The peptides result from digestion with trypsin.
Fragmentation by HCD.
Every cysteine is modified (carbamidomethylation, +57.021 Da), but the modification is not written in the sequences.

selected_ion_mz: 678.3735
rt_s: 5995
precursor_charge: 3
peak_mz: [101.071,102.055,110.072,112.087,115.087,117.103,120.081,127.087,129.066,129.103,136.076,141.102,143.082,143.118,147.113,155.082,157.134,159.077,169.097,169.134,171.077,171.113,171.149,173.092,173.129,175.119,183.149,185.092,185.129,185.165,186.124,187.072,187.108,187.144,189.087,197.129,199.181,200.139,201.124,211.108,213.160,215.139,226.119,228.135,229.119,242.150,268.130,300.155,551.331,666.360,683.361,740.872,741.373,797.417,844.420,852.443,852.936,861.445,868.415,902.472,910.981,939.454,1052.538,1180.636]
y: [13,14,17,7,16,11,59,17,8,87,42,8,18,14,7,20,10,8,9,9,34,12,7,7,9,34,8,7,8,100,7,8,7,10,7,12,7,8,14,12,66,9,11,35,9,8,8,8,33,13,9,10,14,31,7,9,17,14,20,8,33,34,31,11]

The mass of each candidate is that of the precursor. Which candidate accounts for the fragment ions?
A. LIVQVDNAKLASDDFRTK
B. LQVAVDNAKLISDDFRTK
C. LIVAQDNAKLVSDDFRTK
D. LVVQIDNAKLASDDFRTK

Select D (LVVQIDNAKLASDDFRTK).

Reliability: confident
Fragment matches: 101.071 imm(Q), 112.087 imm(R-NH3), 120.081 imm(F), 129.103 y1-H2O, 147.113 y1, 157.134 int. LA-CO, 159.077 int. AS, 185.129 int. LA, 185.165 a2, 200.139 int. AK, 201.124 int. ID-CO, 213.160 b2, 228.135 int. VQ, 229.119 int. ID, 242.150 int. QI, 551.331 y4, 666.360 y5, 683.361 y12++, 740.872 y13++, 741.373 y13++ isotope, 797.417 y14++, 852.443 y15-H2O++, 852.936 y15-NH3++, 861.445 y15++, 868.415 y7, 902.472 y16-NH3++, 910.981 y16++, 939.454 y8, 1052.538 y9, 1180.636 y10